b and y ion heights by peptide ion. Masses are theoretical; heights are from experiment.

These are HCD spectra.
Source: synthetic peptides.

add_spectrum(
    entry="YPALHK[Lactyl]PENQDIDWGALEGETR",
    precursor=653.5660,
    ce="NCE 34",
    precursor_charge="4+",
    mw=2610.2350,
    mz_array=[175.1190, 261.1234, 276.1666, 332.1605, 352.6823, 405.2092, 445.2445, 462.2307, 582.3035, 591.2733, 623.8068, 625.8118, 683.3253, 704.3574, 739.8674, 775.3945, 797.3808, 802.3710, 832.4159, 866.8923, 890.4205, 918.9312, 954.4498, 1018.4952],
    intensity_array=[286, 92, 386, 102, 56, 63, 61, 845, 61, 999, 81, 43, 115, 481, 71, 134, 166, 36, 223, 69, 53, 179, 74, 42],
    annotation=["y1+", "b2+", "y2+", "b3+", "y6++", "y3+", "b4+", "y4+", "b5+", "y5+", "y11++", "b10++", "b11++", "y6+", "b12++", "y7+", "b13++", "y14++", "y8+", "y15++", "b14++", "b15++", "b16++", "y9+"]
)

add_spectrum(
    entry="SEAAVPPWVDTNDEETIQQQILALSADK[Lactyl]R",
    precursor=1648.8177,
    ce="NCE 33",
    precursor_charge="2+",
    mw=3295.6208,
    mz_array=[217.0819, 288.1190, 359.1561, 375.2350, 648.3311, 761.4152, 832.4523, 945.5364, 1314.7375, 1420.2091, 1442.7961, 1555.8802],
    intensity_array=[215, 567, 497, 999, 340, 260, 374, 158, 135, 226, 164, 138],
    annotation=["b2+", "b3+", "b4+", "y2+", "y5+", "y6+", "y7+", "y8+", "y11+", "y24++", "y12+", "y13+"]
)

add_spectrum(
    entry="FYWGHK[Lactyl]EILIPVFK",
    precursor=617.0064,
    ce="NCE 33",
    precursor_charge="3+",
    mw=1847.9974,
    mz_array=[147.1128, 197.1284, 245.6548, 294.1812, 311.1390, 393.2496, 446.2110, 490.3024, 510.7323, 567.2744, 579.8603, 603.3865, 648.3897, 676.9005, 691.2987, 716.4705, 769.9401, 829.5546, 851.4718, 891.4148, 958.5972, 1020.4574, 1133.5415, 1158.7133, 1246.6255, 1352.7937, 1359.7096],
    intensity_array=[136, 167, 24, 579, 107, 58, 9, 999, 29, 10, 8, 144, 180, 105, 16, 128, 163, 88, 58, 28, 123, 132, 97, 99, 49, 12, 10],
    annotation=["y1+", "y3++", "y4++", "y2+", "b2+", "y3+", "b6++", "y4+", "b7++", "b8++", "y9++", "y5+", "y10++", "y11++", "b5+", "y6+", "y12++", "y7+", "y13++", "b6+", "y8+", "b7+", "b8+", "y9+", "b9+", "y11+", "b10+"]
)

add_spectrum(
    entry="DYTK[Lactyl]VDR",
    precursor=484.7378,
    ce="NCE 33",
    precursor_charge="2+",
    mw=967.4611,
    mz_array=[175.1190, 279.0975, 290.1459, 295.1689, 345.6927, 380.1452, 389.2143, 427.2243, 589.3304, 690.3781, 853.4414],
    intensity_array=[380, 130, 154, 33, 89, 15, 488, 13, 500, 999, 10],
    annotation=["y1+", "b2+", "y2+", "y4++", "y5++", "b3+", "y3+", "y6++", "y4+", "y5+", "y6+"]
)